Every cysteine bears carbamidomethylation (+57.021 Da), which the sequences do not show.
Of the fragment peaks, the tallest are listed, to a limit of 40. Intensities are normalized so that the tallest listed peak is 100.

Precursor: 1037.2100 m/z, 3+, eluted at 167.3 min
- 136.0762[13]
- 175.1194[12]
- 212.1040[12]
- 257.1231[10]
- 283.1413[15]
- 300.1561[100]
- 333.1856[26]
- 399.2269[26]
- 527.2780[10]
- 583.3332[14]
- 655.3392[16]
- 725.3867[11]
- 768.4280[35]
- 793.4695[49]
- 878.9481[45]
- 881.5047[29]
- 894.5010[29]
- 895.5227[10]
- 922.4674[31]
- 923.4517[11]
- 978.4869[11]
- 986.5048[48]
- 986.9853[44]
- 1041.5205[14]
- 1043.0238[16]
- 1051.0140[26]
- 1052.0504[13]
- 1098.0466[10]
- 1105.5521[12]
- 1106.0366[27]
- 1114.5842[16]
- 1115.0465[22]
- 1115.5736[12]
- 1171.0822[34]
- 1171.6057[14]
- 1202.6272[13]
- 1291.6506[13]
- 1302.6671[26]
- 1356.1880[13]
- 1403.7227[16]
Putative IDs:
1. ADIVQQLLQQGASPNAATTSGYTPLHLSAR with an M+1 precursor	55%
2. ADIVQQLLQQ(+0.98)GASPNAATTSGYTPLHLSAR	30%
3. none of these	15%
Either deamidation, or the instrument picked a heavier isotope.
Source protein: Ankyrin-3 (ANK3, Q12955)
Protein positions: 512-541
Protein's organism: Homo sapiens
Precursor neutral mass: 3108.608 Da (M+1 peak)
Annotation (best match): 136.08 immonium Y; 175.12 y_1; 212.10 int(PN); 257.12 int(QQ); 283.14 int(PNA); 300.16 b_3; 333.19 y_3; 399.23 b_4; 527.28 b_5; 583.33 y_5; 655.34 b_6; 768.43 b_7; 793.47 y_7; 878.95 y_17(2+); 881.50 b_8; 894.50 y_8; 922.47 y_18(2+); 986.50 y_20(2+); 1041.52 y_21-H2O(2+); 1105.55 y_22-H2O(2+); 1106.04 y_22-NH3(2+); 1114.58 y_10; 1171.08 y_23(2+); 1291.65 y_25(2+); 1302.67 y_12; 1403.72 y_13

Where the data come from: Source species: Homo sapiens. The sample: material: prostate tissue, FFPE radical prostatectomy; method: Super-SILAC spike-in standard, Q Exactive; extract: whole cell protein extract, FASP digest, SAX fractionation. The digesting enzyme was trypsin. Peptide fragmentation: HCD.